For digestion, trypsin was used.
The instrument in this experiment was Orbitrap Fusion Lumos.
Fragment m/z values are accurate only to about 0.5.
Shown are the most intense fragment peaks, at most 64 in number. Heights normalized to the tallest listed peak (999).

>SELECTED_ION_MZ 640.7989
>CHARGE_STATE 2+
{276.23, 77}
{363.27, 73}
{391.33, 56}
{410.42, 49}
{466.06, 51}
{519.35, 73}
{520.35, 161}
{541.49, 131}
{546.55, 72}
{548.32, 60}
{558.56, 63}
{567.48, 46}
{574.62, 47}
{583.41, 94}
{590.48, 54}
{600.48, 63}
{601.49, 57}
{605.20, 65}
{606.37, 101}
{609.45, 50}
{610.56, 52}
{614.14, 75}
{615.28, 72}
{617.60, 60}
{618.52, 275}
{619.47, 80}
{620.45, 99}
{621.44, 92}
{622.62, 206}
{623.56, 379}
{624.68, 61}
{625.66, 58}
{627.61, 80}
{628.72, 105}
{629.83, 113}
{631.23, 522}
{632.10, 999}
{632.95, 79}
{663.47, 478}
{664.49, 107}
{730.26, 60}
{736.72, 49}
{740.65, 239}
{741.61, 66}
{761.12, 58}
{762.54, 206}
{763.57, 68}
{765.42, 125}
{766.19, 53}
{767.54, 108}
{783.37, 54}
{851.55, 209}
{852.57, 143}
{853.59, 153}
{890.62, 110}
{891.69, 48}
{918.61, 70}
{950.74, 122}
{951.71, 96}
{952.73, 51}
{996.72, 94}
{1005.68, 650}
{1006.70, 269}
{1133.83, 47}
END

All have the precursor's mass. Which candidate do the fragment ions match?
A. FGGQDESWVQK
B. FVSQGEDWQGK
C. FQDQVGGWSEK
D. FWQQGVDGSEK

Candidate C: FQDQVGGWSEK. Series b and y, matched ions: 4 for A, 7 for B, 13 for C and 8 for D.

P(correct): 0.99
Annotation:
m/z 606.37: y5
m/z 663.47: y6
m/z 762.54: y7
m/z 890.62: y8
m/z 1005.68: y9
m/z 1133.83: y10
m/z 567.48: y10^2
m/z 391.33: b3
m/z 519.35: b4
m/z 618.52: b5
m/z 918.61: b8
m/z 600.48: b5-H2O
m/z 590.48: a5
m/z 632.10: parent-H2O^2
m/z 619.47: b5+i
m/z 664.49: y6+i
m/z 763.57: y7+i
m/z 891.69: y8+i
m/z 1006.70: y9+i